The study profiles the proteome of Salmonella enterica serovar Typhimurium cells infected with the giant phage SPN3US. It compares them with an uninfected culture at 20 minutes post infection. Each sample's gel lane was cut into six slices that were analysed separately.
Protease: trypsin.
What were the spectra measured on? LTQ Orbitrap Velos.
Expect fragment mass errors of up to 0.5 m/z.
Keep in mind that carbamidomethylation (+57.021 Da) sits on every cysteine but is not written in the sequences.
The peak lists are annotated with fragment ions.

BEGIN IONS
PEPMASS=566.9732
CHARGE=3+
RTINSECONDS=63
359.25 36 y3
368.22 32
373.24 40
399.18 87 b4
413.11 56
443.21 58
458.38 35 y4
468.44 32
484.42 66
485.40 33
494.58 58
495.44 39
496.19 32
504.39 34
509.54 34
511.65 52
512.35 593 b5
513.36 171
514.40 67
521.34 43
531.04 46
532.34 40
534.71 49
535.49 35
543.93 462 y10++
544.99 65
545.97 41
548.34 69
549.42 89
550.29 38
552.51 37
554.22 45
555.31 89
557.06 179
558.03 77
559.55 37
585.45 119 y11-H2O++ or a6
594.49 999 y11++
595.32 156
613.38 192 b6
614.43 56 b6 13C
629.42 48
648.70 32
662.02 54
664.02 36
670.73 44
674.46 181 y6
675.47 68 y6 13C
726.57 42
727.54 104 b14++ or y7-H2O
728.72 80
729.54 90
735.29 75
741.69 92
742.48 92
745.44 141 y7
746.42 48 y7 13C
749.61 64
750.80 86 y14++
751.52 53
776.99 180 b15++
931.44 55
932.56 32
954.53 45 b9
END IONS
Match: VVEALTPDEADTVLVK, high, 99%
Modified residues: none
Formula: C75H127N17O27
Theoretical neutral mass: 1697.9087 Da
Explained intensity: 55%
Order taken from the database: E3-A4, P7-E9, D11-T12, L14-V15